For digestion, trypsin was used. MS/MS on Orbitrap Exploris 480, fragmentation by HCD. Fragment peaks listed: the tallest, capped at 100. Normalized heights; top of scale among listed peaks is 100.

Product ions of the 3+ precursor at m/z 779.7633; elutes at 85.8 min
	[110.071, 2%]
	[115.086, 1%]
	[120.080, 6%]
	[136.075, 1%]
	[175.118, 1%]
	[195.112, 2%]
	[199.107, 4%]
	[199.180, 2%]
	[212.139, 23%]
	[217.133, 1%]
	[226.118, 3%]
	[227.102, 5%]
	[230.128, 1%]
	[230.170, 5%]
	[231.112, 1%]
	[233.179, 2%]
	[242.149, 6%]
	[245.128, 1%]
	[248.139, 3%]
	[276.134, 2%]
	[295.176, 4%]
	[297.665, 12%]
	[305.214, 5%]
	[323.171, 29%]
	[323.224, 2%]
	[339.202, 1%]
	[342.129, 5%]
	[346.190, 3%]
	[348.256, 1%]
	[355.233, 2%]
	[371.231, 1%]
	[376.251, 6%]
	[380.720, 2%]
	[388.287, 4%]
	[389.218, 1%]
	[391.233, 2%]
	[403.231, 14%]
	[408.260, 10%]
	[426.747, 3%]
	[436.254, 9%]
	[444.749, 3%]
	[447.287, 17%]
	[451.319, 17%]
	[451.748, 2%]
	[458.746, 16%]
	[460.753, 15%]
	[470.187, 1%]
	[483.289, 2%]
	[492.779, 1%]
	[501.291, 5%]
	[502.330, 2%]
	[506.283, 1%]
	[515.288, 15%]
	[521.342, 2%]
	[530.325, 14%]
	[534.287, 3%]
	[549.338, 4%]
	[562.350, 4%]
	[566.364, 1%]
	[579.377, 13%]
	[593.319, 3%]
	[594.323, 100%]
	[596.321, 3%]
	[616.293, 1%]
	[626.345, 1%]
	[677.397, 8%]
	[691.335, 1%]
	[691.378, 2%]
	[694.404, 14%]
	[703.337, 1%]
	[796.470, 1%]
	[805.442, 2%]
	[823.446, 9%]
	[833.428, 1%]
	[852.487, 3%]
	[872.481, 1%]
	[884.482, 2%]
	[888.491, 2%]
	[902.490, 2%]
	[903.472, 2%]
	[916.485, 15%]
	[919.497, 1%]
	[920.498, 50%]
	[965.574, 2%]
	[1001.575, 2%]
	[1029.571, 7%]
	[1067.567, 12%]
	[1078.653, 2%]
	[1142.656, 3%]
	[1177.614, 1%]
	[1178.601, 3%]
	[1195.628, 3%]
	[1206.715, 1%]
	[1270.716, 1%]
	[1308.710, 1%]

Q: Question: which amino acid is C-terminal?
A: K, that is, lysine.

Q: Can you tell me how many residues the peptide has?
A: 15 residues.

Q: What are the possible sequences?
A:
#1 [TMTpro]-AAM[Oxidation]PPQIIQFPEDQK[TMTpro] (confidence 0.99)

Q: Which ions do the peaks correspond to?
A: {"imm(F)": 120.080, "internal PP": 195.112, "internal PE-CO": 199.107, "internal FP-CO": 217.133, "internal PQ": 226.118, "internal PE": 227.102, "internal QI": 242.149, "internal FP": 245.128, "internal QF-CO": 248.139, "internal QF": 276.134, "cleaved tag": 305.214, "internal PPQ": 323.171, "internal PQI": 339.202, "internal PED": 342.129, "a1": 348.256, "internal QII": 355.233, "b1": 376.251, "internal IQF": 389.218, "internal PPQI": 436.254, "b2": 447.287, "y1": 451.319, "y5-H2O++": 451.748, "y5++": 460.753, "internal PEDQ": 470.187, "internal QIIQ": 483.289, "b3-CH4SO": 530.325, "y6++": 534.287, "internal PPQII": 549.338, "y2-NH3": 562.350, "y2": 579.377, "b3": 594.323, "internal PPQIIQ": 677.397, "b4": 691.378, "y3": 694.404, "y4-H2O": 805.442, "y4": 823.446, "b6-CH4SO": 852.487, "y12++": 872.481, "a6": 888.491, "y5-H2O": 902.490, "y5-NH3": 903.472, "b6": 916.485, "y5": 920.498, "b7-CH4SO": 965.574, "a7": 1001.575, "b7": 1029.571, "y6": 1067.567, "b8-CH4SO": 1078.653, "b8": 1142.656, "y7-H2O": 1177.614, "y7-NH3": 1178.601, "y7": 1195.628, "b9-CH4SO": 1206.715, "b9": 1270.716, "y8": 1308.710}